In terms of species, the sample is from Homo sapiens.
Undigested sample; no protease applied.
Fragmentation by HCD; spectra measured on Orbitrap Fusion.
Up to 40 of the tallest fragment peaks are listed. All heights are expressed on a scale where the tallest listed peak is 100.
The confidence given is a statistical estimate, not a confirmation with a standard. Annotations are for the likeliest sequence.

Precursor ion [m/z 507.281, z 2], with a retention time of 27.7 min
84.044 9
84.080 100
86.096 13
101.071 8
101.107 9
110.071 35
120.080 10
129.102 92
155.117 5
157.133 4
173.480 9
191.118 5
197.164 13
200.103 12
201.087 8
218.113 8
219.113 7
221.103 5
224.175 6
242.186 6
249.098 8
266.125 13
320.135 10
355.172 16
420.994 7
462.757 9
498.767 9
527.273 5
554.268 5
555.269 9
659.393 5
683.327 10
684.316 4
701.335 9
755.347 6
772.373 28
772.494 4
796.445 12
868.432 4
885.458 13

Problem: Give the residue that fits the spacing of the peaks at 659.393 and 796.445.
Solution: They sit 137.052 apart, and that matches histidine (H) (residue mass 137.059).

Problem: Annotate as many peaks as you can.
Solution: {"imm K-NH3": 84.08, "imm H": 110.07, "y7": 772.37, "y3": 355.17, "imm L/I": 86.10, "y8": 885.46, "b7": 796.45, "y2-H2O": 200.10, "imm F": 120.08, "a1": 101.11, "imm Q-NH3": 84.04, "precursor-NH3++": 498.77, "b8++": 462.76, "y6": 701.34, "imm Q": 101.07, "y2-NH3": 201.09, "y2": 218.11, "b2": 242.19, "b2-H2O": 224.18, "y7-NH3": 755.35, "y5": 554.27, "b6": 659.39, "y6-NH3": 684.32, "y8-NH3": 868.43}

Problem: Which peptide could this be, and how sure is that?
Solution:
1. KLAFAQHQA | 99%